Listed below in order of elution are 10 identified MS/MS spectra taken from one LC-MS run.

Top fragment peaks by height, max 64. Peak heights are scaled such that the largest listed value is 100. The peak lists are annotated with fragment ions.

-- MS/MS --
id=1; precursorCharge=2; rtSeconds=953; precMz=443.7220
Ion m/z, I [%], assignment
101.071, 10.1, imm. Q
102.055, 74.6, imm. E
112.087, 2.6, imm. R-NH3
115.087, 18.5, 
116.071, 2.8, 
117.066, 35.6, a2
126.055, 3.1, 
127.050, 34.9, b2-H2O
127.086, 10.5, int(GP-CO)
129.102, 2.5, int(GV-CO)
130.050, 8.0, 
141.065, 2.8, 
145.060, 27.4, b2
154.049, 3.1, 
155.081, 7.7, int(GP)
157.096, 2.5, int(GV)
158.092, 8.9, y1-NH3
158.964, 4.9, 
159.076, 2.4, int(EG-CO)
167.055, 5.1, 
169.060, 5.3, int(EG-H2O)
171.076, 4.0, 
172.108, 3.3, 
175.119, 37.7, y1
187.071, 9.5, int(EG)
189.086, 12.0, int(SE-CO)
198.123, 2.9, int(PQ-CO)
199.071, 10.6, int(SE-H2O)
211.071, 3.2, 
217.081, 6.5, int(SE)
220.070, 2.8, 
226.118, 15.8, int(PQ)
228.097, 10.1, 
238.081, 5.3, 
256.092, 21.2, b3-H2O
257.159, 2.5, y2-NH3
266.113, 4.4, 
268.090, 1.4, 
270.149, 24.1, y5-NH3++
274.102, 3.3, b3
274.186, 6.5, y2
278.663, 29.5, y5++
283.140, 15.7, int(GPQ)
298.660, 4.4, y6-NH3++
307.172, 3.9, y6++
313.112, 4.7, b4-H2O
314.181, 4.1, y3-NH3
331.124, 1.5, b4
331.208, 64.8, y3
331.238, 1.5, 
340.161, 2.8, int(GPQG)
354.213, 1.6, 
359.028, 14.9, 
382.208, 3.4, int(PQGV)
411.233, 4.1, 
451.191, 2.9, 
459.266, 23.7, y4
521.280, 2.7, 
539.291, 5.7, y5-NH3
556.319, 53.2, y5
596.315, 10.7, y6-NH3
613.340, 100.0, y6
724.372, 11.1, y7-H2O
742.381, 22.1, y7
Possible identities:
#1 GSEGPQGVR (99%)
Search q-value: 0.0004
Protein: Collagen alpha-1(I) chain (COL1A1, P02452)

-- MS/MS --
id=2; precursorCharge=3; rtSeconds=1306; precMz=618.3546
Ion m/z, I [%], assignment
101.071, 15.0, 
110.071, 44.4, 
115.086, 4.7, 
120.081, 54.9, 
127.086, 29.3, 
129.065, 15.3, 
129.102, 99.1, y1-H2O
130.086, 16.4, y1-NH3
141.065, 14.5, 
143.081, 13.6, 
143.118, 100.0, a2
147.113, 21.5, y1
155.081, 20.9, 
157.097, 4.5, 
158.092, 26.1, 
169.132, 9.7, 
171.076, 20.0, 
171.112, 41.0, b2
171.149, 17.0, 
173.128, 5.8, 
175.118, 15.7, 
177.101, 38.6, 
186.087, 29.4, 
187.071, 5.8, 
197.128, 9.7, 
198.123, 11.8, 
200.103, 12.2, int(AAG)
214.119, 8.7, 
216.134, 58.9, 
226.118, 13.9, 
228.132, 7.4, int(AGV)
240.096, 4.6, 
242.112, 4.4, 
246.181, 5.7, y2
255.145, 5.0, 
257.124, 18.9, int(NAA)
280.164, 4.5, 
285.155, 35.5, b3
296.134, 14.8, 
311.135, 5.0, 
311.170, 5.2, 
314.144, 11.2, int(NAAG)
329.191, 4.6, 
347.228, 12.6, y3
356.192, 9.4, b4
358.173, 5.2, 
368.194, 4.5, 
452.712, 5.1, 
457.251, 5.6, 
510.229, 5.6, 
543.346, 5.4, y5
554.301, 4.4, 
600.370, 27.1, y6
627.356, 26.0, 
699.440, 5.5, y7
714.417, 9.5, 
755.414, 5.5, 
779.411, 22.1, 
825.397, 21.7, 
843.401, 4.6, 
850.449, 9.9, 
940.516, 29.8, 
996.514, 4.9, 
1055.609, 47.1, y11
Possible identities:
#1 AVNAAGVSKPSATVGPVTVK (99%)
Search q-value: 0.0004
Protein: Titin (TTN, Q8WZ42)

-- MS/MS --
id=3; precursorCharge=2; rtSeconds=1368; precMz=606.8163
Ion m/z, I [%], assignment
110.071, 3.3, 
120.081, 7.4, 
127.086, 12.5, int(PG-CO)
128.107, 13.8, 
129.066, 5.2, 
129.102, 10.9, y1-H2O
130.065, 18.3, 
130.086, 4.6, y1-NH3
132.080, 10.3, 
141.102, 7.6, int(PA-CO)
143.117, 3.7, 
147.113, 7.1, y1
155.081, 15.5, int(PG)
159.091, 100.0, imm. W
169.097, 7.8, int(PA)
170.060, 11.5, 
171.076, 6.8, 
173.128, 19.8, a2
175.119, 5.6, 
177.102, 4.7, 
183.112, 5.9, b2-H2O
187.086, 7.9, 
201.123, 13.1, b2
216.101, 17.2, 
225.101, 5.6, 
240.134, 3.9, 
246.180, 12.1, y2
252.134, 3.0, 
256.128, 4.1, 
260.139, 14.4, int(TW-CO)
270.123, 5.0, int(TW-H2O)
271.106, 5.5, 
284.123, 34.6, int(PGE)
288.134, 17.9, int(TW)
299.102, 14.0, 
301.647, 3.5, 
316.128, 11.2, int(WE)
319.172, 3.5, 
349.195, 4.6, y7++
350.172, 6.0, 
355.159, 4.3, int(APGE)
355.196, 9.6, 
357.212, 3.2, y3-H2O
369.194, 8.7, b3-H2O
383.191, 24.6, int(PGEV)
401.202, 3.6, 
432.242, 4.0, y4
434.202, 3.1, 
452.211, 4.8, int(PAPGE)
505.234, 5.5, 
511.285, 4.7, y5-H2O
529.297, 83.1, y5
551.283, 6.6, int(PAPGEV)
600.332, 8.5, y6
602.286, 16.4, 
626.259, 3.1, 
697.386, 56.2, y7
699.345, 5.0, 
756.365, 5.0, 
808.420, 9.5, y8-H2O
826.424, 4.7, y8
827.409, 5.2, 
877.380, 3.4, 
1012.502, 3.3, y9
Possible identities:
#1 VTWEPAPGEVK (99%)
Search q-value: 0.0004
Protein: Collagen alpha-1(XII) chain (COL12A1, Q99715)

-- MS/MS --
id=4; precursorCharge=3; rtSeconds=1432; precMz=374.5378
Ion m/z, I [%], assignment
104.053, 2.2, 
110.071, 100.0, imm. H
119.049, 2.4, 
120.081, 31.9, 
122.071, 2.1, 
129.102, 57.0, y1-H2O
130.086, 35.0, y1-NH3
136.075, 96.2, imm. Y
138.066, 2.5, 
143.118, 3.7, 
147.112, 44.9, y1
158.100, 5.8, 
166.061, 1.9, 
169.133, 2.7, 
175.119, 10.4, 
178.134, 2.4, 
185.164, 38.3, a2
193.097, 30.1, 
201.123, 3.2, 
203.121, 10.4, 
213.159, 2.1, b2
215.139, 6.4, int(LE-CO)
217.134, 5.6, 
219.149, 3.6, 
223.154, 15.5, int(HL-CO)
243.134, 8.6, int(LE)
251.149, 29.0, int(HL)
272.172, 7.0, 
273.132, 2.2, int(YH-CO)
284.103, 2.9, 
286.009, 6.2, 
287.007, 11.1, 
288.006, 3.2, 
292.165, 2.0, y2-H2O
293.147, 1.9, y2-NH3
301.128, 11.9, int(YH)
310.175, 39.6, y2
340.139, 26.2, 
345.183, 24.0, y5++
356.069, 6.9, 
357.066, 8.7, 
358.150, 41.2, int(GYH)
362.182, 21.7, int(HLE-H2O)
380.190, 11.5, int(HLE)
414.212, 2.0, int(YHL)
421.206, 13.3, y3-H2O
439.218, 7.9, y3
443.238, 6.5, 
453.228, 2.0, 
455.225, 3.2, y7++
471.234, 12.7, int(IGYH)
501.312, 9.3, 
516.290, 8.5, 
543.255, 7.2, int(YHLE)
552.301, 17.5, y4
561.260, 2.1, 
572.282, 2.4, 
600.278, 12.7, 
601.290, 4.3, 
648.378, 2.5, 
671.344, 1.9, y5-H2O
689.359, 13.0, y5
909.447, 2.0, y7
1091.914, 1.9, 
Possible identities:
#1 VIGYHLEYK (99%)
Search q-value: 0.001
Protein: Titin (TTN, Q8WZ42)

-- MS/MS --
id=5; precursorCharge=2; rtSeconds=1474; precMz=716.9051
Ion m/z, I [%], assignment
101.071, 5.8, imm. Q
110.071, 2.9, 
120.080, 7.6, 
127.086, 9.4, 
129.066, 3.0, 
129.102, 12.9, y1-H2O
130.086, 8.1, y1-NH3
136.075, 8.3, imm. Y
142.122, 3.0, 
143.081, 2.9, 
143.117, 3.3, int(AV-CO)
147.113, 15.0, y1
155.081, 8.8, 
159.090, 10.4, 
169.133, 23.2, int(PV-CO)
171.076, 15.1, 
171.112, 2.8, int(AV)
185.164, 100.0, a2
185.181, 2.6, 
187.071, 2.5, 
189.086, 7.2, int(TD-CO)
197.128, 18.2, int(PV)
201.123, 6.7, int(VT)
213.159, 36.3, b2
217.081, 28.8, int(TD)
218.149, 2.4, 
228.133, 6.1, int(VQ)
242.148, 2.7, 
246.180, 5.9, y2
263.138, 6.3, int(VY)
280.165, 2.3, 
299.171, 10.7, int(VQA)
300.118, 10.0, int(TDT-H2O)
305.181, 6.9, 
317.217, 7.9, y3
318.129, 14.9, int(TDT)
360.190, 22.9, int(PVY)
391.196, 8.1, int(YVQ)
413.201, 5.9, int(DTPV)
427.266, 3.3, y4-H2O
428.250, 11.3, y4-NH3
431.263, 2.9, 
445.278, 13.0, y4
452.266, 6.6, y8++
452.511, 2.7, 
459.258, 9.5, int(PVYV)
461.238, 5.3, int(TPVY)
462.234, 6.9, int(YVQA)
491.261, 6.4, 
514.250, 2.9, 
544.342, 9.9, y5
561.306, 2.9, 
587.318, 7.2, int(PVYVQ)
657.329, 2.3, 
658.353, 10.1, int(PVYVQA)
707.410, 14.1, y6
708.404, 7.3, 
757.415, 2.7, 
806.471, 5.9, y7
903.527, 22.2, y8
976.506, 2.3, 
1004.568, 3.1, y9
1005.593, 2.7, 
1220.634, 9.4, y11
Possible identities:
#1 LVTDTPVYVQAVK (99%)
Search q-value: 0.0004
Protein: Nebulin (NEB, P20929)

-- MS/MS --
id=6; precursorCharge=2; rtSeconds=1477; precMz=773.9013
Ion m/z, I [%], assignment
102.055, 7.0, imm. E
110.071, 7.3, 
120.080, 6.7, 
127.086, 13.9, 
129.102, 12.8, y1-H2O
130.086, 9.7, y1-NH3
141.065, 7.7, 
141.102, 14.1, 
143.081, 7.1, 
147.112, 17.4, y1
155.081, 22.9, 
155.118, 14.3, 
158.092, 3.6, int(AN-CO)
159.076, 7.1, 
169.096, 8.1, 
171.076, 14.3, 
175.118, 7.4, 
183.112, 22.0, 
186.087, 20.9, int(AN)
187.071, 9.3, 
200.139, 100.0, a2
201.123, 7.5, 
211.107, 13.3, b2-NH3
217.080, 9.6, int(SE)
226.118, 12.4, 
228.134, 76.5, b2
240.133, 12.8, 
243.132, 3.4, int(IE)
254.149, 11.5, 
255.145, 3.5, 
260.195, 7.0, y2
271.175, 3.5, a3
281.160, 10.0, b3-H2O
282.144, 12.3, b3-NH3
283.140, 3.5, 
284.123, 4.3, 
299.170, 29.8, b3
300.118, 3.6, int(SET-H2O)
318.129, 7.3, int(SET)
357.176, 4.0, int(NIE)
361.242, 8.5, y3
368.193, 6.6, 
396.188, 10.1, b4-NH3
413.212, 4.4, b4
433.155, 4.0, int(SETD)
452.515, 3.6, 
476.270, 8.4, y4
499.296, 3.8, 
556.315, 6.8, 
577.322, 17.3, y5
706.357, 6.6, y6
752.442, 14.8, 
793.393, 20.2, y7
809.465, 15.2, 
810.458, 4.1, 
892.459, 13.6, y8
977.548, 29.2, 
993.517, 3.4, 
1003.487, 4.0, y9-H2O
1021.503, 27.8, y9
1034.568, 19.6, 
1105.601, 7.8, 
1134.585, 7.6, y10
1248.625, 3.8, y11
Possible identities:
#1 NLANIEVSETDTIK (99%)
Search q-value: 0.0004
Protein: Titin (TTN, Q8WZ42)

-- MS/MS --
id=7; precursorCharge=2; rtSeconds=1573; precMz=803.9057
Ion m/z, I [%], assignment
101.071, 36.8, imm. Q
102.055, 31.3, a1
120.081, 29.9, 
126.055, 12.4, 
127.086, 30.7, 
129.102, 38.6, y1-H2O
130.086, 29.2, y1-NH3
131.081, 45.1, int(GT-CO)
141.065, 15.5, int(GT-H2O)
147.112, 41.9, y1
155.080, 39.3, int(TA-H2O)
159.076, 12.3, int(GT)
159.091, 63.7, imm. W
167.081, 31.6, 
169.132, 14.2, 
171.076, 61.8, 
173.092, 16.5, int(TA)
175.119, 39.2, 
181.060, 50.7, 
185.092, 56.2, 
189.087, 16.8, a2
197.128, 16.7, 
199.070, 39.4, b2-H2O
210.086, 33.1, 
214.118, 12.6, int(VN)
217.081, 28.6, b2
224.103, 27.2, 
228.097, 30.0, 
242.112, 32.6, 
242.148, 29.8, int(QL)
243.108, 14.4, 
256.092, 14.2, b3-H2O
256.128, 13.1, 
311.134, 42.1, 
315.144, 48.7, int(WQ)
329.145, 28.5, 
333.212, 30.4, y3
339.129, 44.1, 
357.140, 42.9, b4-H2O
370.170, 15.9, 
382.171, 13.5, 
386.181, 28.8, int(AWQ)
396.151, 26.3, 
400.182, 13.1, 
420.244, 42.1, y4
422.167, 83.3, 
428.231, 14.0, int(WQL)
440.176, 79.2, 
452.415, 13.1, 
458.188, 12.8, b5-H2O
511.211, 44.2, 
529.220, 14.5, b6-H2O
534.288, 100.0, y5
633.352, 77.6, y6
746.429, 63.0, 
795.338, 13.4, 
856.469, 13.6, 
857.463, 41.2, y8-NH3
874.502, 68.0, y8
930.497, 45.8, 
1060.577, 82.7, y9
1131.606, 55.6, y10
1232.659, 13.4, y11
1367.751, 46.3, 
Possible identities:
#1 ESGTTAWQLVNSSVK (99%)
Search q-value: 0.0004
Protein: Titin (TTN, Q8WZ42)

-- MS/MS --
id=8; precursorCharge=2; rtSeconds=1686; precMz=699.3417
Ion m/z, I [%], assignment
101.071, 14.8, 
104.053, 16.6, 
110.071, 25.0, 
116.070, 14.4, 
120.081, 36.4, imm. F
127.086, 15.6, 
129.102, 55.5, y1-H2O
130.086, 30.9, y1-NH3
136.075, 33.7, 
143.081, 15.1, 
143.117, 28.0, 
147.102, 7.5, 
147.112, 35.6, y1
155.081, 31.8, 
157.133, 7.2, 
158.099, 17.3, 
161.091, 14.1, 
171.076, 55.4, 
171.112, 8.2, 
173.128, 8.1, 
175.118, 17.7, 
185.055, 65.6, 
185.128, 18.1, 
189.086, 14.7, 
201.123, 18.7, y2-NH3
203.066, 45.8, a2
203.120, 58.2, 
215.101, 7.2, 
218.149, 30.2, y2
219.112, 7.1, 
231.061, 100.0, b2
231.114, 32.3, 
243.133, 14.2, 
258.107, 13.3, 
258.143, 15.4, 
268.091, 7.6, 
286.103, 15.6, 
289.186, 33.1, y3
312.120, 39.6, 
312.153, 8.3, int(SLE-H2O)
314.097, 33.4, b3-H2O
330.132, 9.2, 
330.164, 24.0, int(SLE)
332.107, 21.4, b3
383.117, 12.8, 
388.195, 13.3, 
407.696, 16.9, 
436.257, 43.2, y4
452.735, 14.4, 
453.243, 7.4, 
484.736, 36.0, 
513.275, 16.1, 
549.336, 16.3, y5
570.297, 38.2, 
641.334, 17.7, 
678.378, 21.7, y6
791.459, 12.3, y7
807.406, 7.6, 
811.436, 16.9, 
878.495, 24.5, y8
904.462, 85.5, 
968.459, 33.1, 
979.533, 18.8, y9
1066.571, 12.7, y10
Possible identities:
#1 DDTSTSLELFAAK (99%)
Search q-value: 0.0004
Protein: Titin (TTN, Q8WZ42)

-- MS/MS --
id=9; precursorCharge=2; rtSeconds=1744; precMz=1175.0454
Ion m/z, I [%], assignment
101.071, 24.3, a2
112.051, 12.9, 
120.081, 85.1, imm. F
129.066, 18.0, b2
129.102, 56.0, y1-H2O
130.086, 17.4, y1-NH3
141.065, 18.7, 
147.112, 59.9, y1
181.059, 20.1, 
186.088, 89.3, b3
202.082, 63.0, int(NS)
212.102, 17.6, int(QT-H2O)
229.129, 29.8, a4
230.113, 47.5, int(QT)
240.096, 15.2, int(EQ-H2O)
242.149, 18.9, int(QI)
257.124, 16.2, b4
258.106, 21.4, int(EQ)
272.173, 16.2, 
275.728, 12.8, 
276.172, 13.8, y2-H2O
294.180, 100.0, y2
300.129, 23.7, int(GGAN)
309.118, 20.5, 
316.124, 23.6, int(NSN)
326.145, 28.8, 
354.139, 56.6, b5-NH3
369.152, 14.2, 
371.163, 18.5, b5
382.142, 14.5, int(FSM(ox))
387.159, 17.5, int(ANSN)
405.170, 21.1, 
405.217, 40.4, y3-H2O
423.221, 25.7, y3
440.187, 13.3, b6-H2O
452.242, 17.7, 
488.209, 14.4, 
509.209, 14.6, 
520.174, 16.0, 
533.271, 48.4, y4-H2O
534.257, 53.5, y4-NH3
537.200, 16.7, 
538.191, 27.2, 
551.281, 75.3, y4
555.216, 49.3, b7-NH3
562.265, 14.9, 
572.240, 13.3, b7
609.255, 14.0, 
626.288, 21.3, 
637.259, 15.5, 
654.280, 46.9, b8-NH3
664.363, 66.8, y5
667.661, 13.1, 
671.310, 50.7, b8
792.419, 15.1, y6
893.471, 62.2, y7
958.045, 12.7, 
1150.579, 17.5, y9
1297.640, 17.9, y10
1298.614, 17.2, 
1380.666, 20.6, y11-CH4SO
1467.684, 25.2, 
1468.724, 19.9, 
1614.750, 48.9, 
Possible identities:
#1 AGGANSNVFSM(ox)FEQTQIQEFK (99%)
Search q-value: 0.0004
Protein: Myosin regulatory light chain 2, ventricular/cardiac muscle isoform (MYL2, P10916)

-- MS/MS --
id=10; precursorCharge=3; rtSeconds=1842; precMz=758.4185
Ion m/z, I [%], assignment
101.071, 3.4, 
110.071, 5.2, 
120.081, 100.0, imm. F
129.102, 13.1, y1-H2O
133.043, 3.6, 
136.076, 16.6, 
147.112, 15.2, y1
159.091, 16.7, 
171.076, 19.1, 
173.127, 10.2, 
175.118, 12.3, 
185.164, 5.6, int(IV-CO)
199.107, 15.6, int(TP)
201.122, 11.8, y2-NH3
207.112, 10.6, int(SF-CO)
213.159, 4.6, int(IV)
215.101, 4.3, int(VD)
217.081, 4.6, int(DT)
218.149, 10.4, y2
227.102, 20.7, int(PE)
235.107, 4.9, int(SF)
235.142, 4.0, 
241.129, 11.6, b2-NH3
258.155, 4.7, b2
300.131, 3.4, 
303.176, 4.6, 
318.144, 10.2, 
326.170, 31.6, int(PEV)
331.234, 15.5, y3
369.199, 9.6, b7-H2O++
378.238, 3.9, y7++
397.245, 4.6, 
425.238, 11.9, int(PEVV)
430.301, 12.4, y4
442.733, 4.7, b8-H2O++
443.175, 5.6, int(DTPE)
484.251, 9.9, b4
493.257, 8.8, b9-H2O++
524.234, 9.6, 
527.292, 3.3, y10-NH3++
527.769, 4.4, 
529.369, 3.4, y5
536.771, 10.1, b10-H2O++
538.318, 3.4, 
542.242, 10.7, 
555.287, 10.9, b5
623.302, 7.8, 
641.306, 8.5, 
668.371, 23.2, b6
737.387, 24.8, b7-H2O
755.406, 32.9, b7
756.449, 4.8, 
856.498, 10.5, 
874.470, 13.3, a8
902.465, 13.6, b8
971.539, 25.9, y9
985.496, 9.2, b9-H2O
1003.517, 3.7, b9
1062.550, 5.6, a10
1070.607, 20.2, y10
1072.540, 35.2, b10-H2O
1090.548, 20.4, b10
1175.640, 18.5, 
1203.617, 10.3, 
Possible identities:
#1 TRPEALSFTSIVDTPEVVLAK (99%)
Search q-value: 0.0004
Protein: Nebulin (NEB, P20929)

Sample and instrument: The sample is from Homo sapiens. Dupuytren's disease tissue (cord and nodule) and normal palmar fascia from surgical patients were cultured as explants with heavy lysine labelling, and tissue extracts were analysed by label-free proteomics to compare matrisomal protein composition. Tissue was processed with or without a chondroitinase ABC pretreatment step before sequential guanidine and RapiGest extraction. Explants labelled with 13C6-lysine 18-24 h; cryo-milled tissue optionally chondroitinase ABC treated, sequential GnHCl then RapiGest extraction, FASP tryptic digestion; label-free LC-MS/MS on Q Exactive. Sample details: material: normal palmar fascia explant tissue; clinical group: normal (carpal tunnel surgery control). Enzyme used for proteolysis: trypsin. Mass spectrometer used: Q Exactive.